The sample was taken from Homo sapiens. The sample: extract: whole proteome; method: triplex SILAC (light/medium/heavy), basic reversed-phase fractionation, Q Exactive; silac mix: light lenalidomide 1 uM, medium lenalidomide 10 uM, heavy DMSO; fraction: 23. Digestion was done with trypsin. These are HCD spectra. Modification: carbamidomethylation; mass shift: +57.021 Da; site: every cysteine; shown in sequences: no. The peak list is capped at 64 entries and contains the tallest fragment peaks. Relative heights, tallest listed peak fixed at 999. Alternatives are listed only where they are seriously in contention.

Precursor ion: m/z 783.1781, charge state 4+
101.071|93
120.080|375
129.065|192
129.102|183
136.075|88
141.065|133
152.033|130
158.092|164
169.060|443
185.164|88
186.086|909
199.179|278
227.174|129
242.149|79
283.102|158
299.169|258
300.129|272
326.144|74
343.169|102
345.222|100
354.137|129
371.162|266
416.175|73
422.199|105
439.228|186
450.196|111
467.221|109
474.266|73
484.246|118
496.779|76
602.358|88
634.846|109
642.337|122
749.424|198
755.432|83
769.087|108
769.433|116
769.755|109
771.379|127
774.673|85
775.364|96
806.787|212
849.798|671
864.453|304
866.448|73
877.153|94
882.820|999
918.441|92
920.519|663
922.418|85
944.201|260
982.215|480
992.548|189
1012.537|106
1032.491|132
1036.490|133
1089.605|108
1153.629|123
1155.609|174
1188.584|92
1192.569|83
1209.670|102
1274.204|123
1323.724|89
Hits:
1. GQNALVELQTQRPIALELYKDFKELGR (prob. 0.99)
PTMs: none
Formula: C140H229N39O42
Precursor error: -4.8 ppm
Cleavages seen: 15 of 26
Protein: HBS1-like protein (HBS1L, Q9Y450)
Protein positions: 638-664
Order taken from the database: G1-Q2, Q9-E17, L25-R27
Fragment assignments:
882.820: y22³⁺
186.086: b2
849.798: y21³⁺
920.519: y23³⁺
982.215: y25³⁺
169.060: b2-NH3
120.080: imm. F
864.453: y7
300.129: b3
371.162: b4
944.201: y24³⁺
299.169: NAL internal
806.787: y20³⁺
749.424: y6
992.548: y8
1155.609: y9
158.092: a2
283.102: b3-NH3
354.137: b4-NH3
1274.204: y21²⁺
484.246: b5
467.221: b5-NH3
634.846: y10²⁺
769.087: y19³⁺
343.169: a4
1209.670: y20²⁺
345.222: y3
101.071: imm. Q
1323.724: y22²⁺
136.075: imm. Y
602.358: y5
242.149: LQ internal
496.779: y8²⁺
474.266: y4